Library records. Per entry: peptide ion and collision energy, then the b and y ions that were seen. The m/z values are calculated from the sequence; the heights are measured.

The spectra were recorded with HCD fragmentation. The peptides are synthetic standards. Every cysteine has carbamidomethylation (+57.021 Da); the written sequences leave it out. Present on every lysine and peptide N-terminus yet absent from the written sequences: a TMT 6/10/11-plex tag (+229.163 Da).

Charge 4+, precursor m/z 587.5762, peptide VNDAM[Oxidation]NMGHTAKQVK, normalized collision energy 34
329.239 0.03 b1
376.276 0.33 y1
423.940 0.27 y7³⁺
442.947 0.10 y8³⁺
443.282 0.10 b2
475.344 0.10 y2
480.834 0.13 y4²⁺
486.627 0.07 y9³⁺
516.352 0.53 y5²⁺
524.641 0.07 y10³⁺
558.308 0.47 b3
566.876 1.00 y6²⁺
573.653 0.03 y11³⁺
582.301 0.13 b12³⁺
597.332 0.10 y12³⁺
603.403 0.13 y3
608.276 0.07 b9²⁺
629.346 0.37 b4
635.406 0.47 y7²⁺
658.010 0.03 b14³⁺
658.800 0.07 b10²⁺
663.917 0.97 y8²⁺
729.437 0.13 y9²⁺
776.381 0.17 b5
786.458 0.17 y10²⁺
890.424 0.13 b6
1078.486 0.07 b8

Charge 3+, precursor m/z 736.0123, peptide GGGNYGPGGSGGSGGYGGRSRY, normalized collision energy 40
287.192 0.06 b1
319.672 0.01 y5²⁺
338.182 0.03 y2
344.213 0.05 b2
348.183 0.02 y6²⁺
401.235 0.10 b3
425.214 0.07 y3
429.714 0.01 y7²⁺
486.736 0.03 y9²⁺
515.278 0.83 b4
530.252 0.02 y10²⁺
558.763 0.02 y11²⁺
587.273 0.04 y12²⁺
630.789 0.02 y13²⁺
659.300 0.03 y14²⁺
678.341 0.43 b5
695.358 0.02 y6
735.362 0.69 b6
736.337 1.00 y16²⁺
764.848 0.09 y17²⁺
846.380 0.02 y18²⁺
889.437 0.04 b8
891.411 0.01 b19²⁺
931.912 0.01 y20²⁺
934.927 0.03 b20²⁺
946.458 0.03 b9
960.423 0.01 y21²⁺
972.465 0.01 y9
1033.490 0.02 b10
1173.540 0.01 y12
1291.586 0.01 b14

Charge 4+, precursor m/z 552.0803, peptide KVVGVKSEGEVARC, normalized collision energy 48
179.048 0.76 y1
294.218 1.00 b1²⁺
335.150 0.12 y2
343.752 0.69 b2²⁺
393.286 0.42 b3²⁺
406.187 0.14 y3
421.797 0.53 b4²⁺
433.642 0.10 b6³⁺
462.653 0.06 b7³⁺
471.331 0.17 b5²⁺
505.255 0.33 y4
505.667 0.21 b8³⁺
524.674 0.25 b9³⁺
567.689 0.37 b10³⁺
587.428 0.28 b1
600.711 0.03 b11³⁺
632.829 0.03 y9²⁺
634.298 0.03 y5
686.497 0.13 b2
691.319 0.40 y6
710.874 0.09 y11²⁺
760.409 0.10 y12²⁺
785.565 0.11 b3
809.943 0.03 y13²⁺
820.362 0.10 y7
842.586 0.09 b4
851.029 0.05 b10²⁺
907.394 0.26 y8
941.655 0.06 b5
1363.720 0.03 y10
1420.742 0.03 y11

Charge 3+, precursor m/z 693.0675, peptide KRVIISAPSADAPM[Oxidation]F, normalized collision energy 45
166.086 0.08 y1
313.122 0.62 y2
372.268 0.19 b2²⁺
410.174 0.70 y3
421.802 0.12 b3²⁺
478.344 0.24 b4²⁺
481.212 0.02 y4
534.887 0.17 b5²⁺
578.403 0.59 b6²⁺
587.428 0.06 b1
613.921 0.54 b7²⁺
662.447 0.11 b8²⁺
705.964 0.30 b9²⁺
741.482 0.11 b10²⁺
743.529 0.02 b2
798.995 1.00 b11²⁺
834.514 0.03 b12²⁺
955.682 0.03 b4
1068.766 0.02 b5
1155.798 0.04 b6
1226.835 0.05 b7

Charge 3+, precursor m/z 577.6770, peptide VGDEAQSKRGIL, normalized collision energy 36
132.102 0.03 y1
245.186 0.03 y2
329.239 0.17 b1
386.260 0.04 b2
408.287 0.03 y5²⁺
451.803 0.06 y6²⁺
458.309 0.04 y4
501.287 0.84 b3
515.832 0.03 y7²⁺
551.351 0.72 y8²⁺
615.872 1.00 y9²⁺
630.330 0.54 b4
637.361 0.19 b8²⁺
673.385 0.09 y10²⁺
701.367 0.19 b5
701.896 0.38 y11²⁺
829.425 0.04 b6
902.598 0.03 y6
1030.657 0.03 y7

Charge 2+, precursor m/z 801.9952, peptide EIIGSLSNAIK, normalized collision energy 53
359.213 1.00 b1
376.276 0.15 y1
472.297 0.24 b2
489.360 0.03 y2
560.397 0.01 y3
585.381 0.07 b3
642.402 0.08 b4
729.434 0.05 b5

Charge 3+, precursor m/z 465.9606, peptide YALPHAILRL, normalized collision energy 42
288.203 0.07 y2
361.737 0.06 y6²⁺
393.234 0.37 b1
401.287 0.15 y3
406.237 0.05 b5²⁺
410.264 0.01 y7²⁺
441.755 0.02 b6²⁺
464.271 1.00 b2
514.371 0.11 y4
577.355 0.73 b3
585.408 0.30 y5
674.407 0.02 b4
722.467 0.10 y6
819.520 0.05 y7

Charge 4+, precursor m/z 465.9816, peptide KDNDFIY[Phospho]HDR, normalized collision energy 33
175.119 0.07 y1
214.106 0.03 y3²⁺
290.146 0.05 y2
294.218 0.01 b1²⁺
335.621 0.04 y4²⁺
351.731 0.06 b2²⁺
392.163 0.03 y5²⁺
408.753 0.06 b3²⁺
427.205 0.08 y3
466.266 1.00 b4²⁺
539.800 0.25 b5²⁺
562.936 0.02 b9³⁺
596.342 0.07 b6²⁺
670.234 0.15 y4
717.857 0.01 b7²⁺
783.319 0.03 y5

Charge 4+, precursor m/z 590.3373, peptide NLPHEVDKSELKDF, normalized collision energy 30
166.086 0.03 y1
281.113 0.02 y2
344.213 0.09 b1
346.208 0.88 b4²⁺
410.729 1.00 b5²⁺
457.297 0.77 b2
460.264 0.17 b6²⁺
464.606 0.18 b8³⁺
493.617 0.08 b9³⁺
517.777 0.18 b7²⁺
536.631 0.28 b10³⁺
554.350 0.17 b3
574.326 0.12 b11³⁺
602.333 0.04 y11³⁺
634.684 0.09 y12³⁺
638.371 0.13 y3
662.897 0.29 y7²⁺
691.409 0.08 b4
696.406 0.03 b8²⁺
720.411 0.50 y8²⁺
751.455 0.13 y4
769.945 0.78 y9²⁺
804.443 0.02 b10²⁺
820.451 0.03 b5
834.466 0.81 y10²⁺
880.498 0.04 y5
902.996 0.12 y11²⁺
967.530 0.07 y6

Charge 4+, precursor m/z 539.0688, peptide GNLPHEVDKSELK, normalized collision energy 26
374.719 0.97 b5²⁺
376.276 0.23 y1
401.235 0.11 b2
439.240 0.90 b6²⁺
483.614 0.36 b9³⁺
488.774 0.29 b7²⁺
489.360 0.18 y2
512.624 0.14 b10³⁺
514.319 0.64 b3
531.850 0.36 y5²⁺
546.288 0.29 b8²⁺
547.319 0.31 y10³⁺
555.638 0.41 b11³⁺
589.363 0.59 y6²⁺
593.333 0.07 b12³⁺
611.371 0.05 b4
618.402 0.07 y3
638.897 1.00 y7²⁺
703.419 0.83 y8²⁺
705.434 0.10 y4
771.948 0.23 y9²⁺

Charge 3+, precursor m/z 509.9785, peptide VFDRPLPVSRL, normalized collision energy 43
132.102 0.11 y1
286.182 0.12 y5²⁺
288.203 0.08 y2
329.239 1.00 b1
374.221 0.65 b4²⁺
375.235 0.22 y3
422.748 0.14 b5²⁺
469.301 0.25 y8²⁺
474.303 0.16 y4
476.307 0.57 b2
479.290 0.55 b6²⁺
527.816 0.13 b7²⁺
571.356 0.96 y5
577.350 0.10 b8²⁺
591.334 0.84 b3
600.348 0.05 y10²⁺
620.866 0.16 b9²⁺
684.440 0.08 y6
747.435 0.02 b4
781.493 0.34 y7

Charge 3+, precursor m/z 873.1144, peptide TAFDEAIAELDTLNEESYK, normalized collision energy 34
376.276 0.61 y1
539.339 0.28 y2
626.371 0.47 y3
664.350 0.20 b4
755.414 0.38 y4
793.393 0.25 b5
864.430 1.00 b6
884.456 0.24 y5
977.514 0.57 b7
998.499 0.56 y6
1048.551 0.30 b8
1111.583 0.07 y7
1177.594 0.36 b9
1212.631 0.06 y8
1405.705 0.07 b11

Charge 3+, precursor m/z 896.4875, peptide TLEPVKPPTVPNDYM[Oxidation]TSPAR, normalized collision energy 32
175.119 0.05 y1
331.218 0.12 b1
343.209 0.04 y3
430.241 0.06 y4
444.302 0.09 b2
531.289 0.02 y5
563.865 1.00 b6²⁺
573.345 0.35 b3
584.259 0.03 y10²⁺
612.392 0.09 b7²⁺
670.397 0.02 b4
711.442 0.24 b9²⁺
760.976 0.37 b10²⁺
769.466 0.08 b5
781.369 0.11 y14²⁺
841.387 0.11 y7
866.524 0.02 b12²⁺
924.038 0.18 b13²⁺
956.414 0.01 y8
959.998 0.04 y15²⁺
1005.569 0.03 b14²⁺
1058.059 0.09 y17²⁺
1122.580 0.01 y18²⁺
1126.724 0.12 b6
1167.510 0.14 y10
1179.122 0.02 y19²⁺
1257.172 0.02 b19²⁺
1464.679 0.03 y13
1520.945 0.01 b10
1561.732 0.11 y14